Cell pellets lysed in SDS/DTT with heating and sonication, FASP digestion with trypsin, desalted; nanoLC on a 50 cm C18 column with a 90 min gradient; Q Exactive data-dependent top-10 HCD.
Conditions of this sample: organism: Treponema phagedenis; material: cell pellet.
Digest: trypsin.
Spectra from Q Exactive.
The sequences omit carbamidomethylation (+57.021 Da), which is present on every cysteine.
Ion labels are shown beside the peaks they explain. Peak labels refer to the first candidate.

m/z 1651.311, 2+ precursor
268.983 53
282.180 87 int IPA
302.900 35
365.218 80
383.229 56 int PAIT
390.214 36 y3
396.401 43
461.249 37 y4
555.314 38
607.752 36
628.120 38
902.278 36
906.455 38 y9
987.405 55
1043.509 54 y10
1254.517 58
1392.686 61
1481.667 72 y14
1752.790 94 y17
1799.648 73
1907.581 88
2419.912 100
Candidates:
1. VLIPAITPDWNSLEAQ(+0.98)AGYSMHSGGMLAGWK, probability 0.25
2. VLIPAITPDWNSLEAQAGYSMHSGGMLAGWK picked at isotope +1, probability 0.25
3. VLIPAITPDWN(+0.98)SLEAQAGYSMHSGGMLAGWK, probability 0.05
Either deamidation, or the instrument picked a heavier isotope.
Precursor neutral mass: 3300.607 Da